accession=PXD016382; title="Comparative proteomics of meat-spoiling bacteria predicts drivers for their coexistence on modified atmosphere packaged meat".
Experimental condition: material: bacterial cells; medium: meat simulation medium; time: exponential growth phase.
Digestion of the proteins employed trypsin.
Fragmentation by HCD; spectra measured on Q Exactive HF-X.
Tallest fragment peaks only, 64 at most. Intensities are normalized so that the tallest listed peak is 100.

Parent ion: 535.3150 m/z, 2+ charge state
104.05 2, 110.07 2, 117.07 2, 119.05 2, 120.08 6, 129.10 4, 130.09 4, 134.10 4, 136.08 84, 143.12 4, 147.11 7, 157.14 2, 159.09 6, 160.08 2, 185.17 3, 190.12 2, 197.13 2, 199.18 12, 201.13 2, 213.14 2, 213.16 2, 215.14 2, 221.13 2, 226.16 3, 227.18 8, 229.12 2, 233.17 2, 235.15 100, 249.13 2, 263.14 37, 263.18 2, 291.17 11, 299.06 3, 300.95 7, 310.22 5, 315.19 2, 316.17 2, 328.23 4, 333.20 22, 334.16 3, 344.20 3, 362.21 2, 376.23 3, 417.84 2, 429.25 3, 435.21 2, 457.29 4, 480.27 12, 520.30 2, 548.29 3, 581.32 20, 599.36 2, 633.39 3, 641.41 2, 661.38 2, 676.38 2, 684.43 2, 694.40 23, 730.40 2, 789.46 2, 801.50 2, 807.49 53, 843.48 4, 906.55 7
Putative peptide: YVILTFWK, probability 99%
Modifications: none
Chemical formula: C56H80N10O11
Monoisotopic mass: 1068.6008 Da
Error: +13.7 ppm
Matched intensity: 83%
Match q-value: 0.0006
From protein: Antibiotic biosynthesis monooxygenase (RAK27_07345, A0AAW9K525)
Taxon: Carnobacterium maltaromaticum
Observed mass: 1068.615 Da
Order not fixed by the main ion series: none
Labelled peaks: y1 = 147.11, y2 = 333.20, y3 = 480.27, y4 = 581.32, y5 = 694.40, y6 = 807.49, y7 = 906.55, b2 = 263.14, b3 = 376.23, y1-H2O = 129.10, y1-NH3 = 130.09, y2-H2O = 315.19, y5-H2O = 676.38, a2 = 235.15, internal-VI-CO = 185.17, internal-LT-H2O = 197.13, internal-IL-CO = 199.18, internal-VI = 213.16, internal-LT = 215.14, internal-TF-CO = 221.13, internal-IL = 227.18, internal-TF = 249.13, internal-ILT-H2O = 310.22, internal-ILT = 328.23, internal-FW = 334.16, internal-LTF-H2O = 344.20, internal-LTF = 362.21, internal-TFW = 435.21, internal-LTFW = 548.29, immonium F = 120.08, immonium Y = 136.08, immonium W = 159.09